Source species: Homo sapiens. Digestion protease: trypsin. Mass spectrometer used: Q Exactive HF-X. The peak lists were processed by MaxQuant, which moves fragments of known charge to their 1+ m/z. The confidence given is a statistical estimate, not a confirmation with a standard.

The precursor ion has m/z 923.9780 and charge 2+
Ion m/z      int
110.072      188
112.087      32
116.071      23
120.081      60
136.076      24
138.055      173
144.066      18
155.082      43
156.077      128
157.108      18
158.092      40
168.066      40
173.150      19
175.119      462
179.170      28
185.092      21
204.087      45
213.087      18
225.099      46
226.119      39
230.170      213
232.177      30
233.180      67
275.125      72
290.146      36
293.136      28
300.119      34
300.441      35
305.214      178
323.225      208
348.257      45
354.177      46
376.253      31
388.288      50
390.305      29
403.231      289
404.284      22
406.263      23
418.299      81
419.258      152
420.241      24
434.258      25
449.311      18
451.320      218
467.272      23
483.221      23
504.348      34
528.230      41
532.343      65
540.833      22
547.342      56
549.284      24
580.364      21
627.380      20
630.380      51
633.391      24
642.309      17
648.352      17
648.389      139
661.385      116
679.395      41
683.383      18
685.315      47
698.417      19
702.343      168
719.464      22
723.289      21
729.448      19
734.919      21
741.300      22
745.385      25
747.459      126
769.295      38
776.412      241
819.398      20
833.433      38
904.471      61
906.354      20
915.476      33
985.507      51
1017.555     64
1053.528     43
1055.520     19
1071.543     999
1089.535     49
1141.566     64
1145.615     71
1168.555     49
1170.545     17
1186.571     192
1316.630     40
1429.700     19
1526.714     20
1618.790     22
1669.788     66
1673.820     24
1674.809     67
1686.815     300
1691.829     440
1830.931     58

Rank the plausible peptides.
(tmtpro)-NLEN(deam)GALQPSDLDR [confident]

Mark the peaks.
175.119: y1 | 290.146: y2 | 403.231: y3 | 702.343: y6 | 1071.543: y10 | 1186.571: y11 | 419.258: b1 | 532.343: b2 | 661.385: b3 | 776.412: b4 | 833.433: b5 | 904.471: b6 | 1017.555: b7 | 1145.615: b8 | 157.108: y1-H2O | 158.092: y1-NH3 | 685.315: y6-NH3 | 1053.528: y10-H2O | 1168.555: y11-H2O | 504.348: a2 | 633.391: a3 | 185.092: int(PS) | 226.119: int(QP) | 300.119: int(PSD) | 528.230: int(PSDLD) | 112.087: imm(R-NH3) | 305.214: cleaved tag